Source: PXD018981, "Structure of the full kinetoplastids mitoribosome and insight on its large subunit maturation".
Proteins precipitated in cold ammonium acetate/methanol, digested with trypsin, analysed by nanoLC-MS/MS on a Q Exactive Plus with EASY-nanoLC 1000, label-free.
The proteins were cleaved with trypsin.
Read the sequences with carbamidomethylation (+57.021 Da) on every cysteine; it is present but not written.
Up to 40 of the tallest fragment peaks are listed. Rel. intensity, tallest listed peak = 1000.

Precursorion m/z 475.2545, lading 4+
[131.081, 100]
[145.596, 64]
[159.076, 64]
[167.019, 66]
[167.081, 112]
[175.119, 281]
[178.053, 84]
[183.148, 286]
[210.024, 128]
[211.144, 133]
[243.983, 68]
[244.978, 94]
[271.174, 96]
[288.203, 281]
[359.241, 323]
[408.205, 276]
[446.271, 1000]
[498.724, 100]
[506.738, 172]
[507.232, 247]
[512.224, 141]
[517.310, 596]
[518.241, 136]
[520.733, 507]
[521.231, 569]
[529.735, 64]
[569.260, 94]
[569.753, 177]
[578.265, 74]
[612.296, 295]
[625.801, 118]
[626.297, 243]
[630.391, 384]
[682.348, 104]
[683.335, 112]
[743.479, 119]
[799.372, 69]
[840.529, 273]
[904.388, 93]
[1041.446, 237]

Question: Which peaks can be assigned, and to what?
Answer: 175.119 y1 +R; 288.203 y2 +L; 359.241 y3 +A; 446.271 y4 +S; 517.310 y5 +A; 630.391 y6 +L; 743.479 y7 +L; 840.529 y8 +P; 529.735 b8 2+; 578.265 b9 2+ +P; 271.174 y2-NH3; 518.241 b4-NH3; 904.388 b7-NH3; 1041.446 b8-NH3; 520.733 b8-H2O 2+; 521.231 b8-NH3 2+; 569.260 b9-H2O 2+; 569.753 b9-NH3 2+; 625.801 b10-H2O 2+; 626.297 b10-NH3 2+; 682.348 b11-H2O 2+; 131.081 int AS-CO; 159.076 int AS; 183.148 int PL-CO; 211.144 int PL

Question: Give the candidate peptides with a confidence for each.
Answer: QMKFEQEHPLLASALR, probability 99%

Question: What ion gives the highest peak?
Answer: Identity of m/z 446.271: y4 - the last 4 residues (SALR), charge 1+.

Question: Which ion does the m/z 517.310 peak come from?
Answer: The ion observed at m/z 517.310 is y5. It represents the last 5 residues (ASALR), charge 1+.

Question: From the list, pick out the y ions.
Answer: y1, y2, y3, y4, y5, y6, y7 and y8.